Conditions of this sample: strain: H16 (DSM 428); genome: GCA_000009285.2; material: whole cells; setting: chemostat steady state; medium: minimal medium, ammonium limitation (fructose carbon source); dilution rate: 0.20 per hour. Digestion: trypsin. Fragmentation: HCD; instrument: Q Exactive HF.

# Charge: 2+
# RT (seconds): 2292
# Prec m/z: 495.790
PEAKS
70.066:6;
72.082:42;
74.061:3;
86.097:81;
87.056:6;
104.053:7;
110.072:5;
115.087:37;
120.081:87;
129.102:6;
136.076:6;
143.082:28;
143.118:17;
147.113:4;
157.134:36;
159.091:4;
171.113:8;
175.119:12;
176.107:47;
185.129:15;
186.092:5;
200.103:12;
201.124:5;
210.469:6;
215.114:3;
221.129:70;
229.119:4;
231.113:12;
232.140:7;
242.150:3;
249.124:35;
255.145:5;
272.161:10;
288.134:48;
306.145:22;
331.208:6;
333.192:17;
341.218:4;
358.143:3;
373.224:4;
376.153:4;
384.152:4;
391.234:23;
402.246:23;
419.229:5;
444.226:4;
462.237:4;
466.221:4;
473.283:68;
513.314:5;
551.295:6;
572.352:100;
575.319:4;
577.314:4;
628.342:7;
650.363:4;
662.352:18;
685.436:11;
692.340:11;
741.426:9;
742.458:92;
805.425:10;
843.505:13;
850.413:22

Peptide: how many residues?
Length: 10 residues.

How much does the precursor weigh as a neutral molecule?
Multiplying (m/z − 1.00728) by 2 gives a neutral mass of 989.565 Da.

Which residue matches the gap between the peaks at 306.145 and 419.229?
The match is leucine or isoleucine (L/I): gap 113.084, residue mass 113.084.

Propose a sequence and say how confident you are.
FTGIVAAVGR
Confidence: almost certain, 99%
Next best: n/a

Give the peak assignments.
y1 +R	175.12
y2 +G	232.14
y3 +V	331.21
y4 +A	402.25
y5 +A	473.28
y6 +V	572.35
y7 +I	685.44
y8 +G	742.46
y9 +T	843.51
b2 +FT	249.12
b3 +G	306.15
b4 +I	419.23
y2-NH3	215.11
b2-H2O	231.11
b3-H2O	288.13
b8-H2O	741.43
a2	221.13
a4	391.23
internal GI-CO	143.12
internal GI	171.11
internal VAA	242.15
internal TGI	272.16
internal GIVA	341.22
immonium V	72.08
immonium T	74.06
immonium L/I	86.10
immonium F	120.08
Likely interfering peptide: AAGMSLEWK [z=2] - b2 143.08, y1 147.11, b3 200.10, y2 333.19, y3 462.24, y4 575.32, y5 662.35, y7 850.41